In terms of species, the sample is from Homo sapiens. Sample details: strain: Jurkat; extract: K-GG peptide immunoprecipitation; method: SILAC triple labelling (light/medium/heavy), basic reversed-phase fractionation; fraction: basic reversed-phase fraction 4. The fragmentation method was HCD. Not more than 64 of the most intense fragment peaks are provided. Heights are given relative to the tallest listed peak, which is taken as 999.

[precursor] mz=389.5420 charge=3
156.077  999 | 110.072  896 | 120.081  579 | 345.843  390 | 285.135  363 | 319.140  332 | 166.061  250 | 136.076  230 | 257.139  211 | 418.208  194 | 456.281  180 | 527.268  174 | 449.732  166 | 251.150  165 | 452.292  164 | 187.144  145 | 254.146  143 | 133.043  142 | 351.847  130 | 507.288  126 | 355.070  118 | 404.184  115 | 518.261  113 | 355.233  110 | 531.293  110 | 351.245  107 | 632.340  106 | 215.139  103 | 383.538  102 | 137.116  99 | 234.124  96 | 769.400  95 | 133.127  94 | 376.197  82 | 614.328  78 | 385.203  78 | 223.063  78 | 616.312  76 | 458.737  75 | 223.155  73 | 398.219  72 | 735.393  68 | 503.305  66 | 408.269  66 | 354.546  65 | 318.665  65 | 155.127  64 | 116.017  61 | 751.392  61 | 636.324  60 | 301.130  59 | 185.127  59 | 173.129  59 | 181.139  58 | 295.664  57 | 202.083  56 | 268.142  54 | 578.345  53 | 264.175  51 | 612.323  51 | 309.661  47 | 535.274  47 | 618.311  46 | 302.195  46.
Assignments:
- y_1+, 156.077
- imm H, 110.072
- imm F, 120.081
- int(HF), 285.135
- y_2+, 319.140
- imm Y, 136.076
- y_6+++, 257.139
- y_3+, 418.208
- y_8++, 527.268
- y_7-H2O++, 449.732
- b_2+, 251.150
- int(TL-CO), 187.144
- y_8+++, 351.847
- y_8-H2O++, 518.261
- y_4+, 531.293
- y_5+, 632.340
- int(TL), 215.139
- precursor-H2O+++, 383.538
- y_6+, 769.400
- y_6-H2O++, 376.197
- y_5-H2O+, 614.328
- y_6++, 385.203
- y_7++, 458.737
- a_2+, 223.155
- b_3+, 398.219
- b_5++, 318.665
- y_6-H2O+, 751.392
- b_5+, 636.324
- y_2-H2O+, 301.130
- b_4++, 268.142
- b_5-H2O++, 309.661
- b_4+, 535.274
- b_5-H2O+, 618.311
Potential peptides:
* IHFHTLVYH	99%
Formula: C57H79N15O12
Precursor mass error: +0.8 ppm
Protein's organism: Homo sapiens
Residues whose order the peaks leave open: none